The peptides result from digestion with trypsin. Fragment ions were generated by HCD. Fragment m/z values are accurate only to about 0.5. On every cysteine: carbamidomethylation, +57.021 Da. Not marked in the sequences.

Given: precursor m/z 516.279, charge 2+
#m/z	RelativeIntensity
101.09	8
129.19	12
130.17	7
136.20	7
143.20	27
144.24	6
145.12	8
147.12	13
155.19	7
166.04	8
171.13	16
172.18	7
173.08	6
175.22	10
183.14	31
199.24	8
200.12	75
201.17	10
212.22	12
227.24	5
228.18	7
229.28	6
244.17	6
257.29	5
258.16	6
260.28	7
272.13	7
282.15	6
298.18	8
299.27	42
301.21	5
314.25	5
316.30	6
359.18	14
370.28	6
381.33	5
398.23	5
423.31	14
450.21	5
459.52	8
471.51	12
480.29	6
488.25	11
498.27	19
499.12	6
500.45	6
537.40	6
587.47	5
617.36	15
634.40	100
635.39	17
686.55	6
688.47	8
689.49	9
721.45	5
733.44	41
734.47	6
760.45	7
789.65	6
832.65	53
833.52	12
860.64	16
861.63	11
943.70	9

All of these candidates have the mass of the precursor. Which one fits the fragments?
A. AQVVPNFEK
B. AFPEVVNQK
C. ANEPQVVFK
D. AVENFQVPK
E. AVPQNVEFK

Option A: AQVVPNFEK. b and y ions matched: 10 for A, 7 for B, 4 for C, 7 for D and 5 for E.

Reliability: 99%
Peak labels:
m/z 129.19: y1-H2O
m/z 147.12: y1
m/z 183.14: b2-NH3
m/z 200.12: b2
m/z 258.16: y2-H2O
m/z 282.15: b3-NH3
m/z 299.27: b3
m/z 370.28: a4
m/z 381.33: b4-NH3
m/z 398.23: b4
m/z 423.31: y3
m/z 537.40: y4
m/z 617.36: y5-NH3
m/z 634.40: y5
m/z 635.39: y5 13C
m/z 733.44: y6
m/z 734.47: y6 13C
m/z 832.65: y7
m/z 833.52: y7 13C